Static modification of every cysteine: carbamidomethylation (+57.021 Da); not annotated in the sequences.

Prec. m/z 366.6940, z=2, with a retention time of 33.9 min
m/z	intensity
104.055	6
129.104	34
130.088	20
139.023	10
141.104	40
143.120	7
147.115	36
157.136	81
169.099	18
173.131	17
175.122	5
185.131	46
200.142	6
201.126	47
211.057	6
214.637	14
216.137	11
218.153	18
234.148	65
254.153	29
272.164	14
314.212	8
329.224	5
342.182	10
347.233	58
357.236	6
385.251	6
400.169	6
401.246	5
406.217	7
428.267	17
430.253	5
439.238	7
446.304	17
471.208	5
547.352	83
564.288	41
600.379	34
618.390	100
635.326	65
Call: PAGTGMAK
P(correct): 0.99
PTMs: none; Matched intensity: 33%; Bonds covered: 5 of 7; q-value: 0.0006; Neutral mass: 731.373 Da; Peptide ends: one end was not made by the enzyme; Stretches of unproven order: G3-T4, G5-M6
Interpreted peaks:
104.055	6	Imm-M
129.104	34	y1-H2O
130.088	20	y1-NH3
139.023	10	unassigned
141.104	40	a2
143.120	7	unassigned
147.115	36	y1
157.136	81	unassigned
169.099	18	b2
173.131	17	unassigned
175.122	5	unassigned
185.131	46	unassigned
200.142	6	y2-H2O
201.126	47	y2-NH3
211.057	6	unassigned
214.637	14	unassigned
216.137	11	unassigned
218.153	18	y2
234.148	65	unassigned
254.153	29	unassigned
272.164	14	unassigned
314.212	8	unassigned
329.224	5	unassigned
342.182	10	unassigned
347.233	58	unassigned
357.236	6	unassigned
385.251	6	unassigned
400.169	6	unassigned
401.246	5	unassigned
406.217	7	y4
428.267	17	unassigned
430.253	5	unassigned
439.238	7	unassigned
446.304	17	unassigned
471.208	5	unassigned
547.352	83	unassigned
564.288	41	y6
600.379	34	unassigned
618.390	100	unassigned
635.326	65	y7

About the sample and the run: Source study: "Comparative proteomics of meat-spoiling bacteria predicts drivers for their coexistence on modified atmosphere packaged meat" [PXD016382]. Conditions of this sample: material: bacterial cells; medium: meat simulation medium; time: exponential growth phase. For digestion, trypsin was used. The peptide ions were fragmented by HCD; the mass spectrometer was Q Exactive HF-X.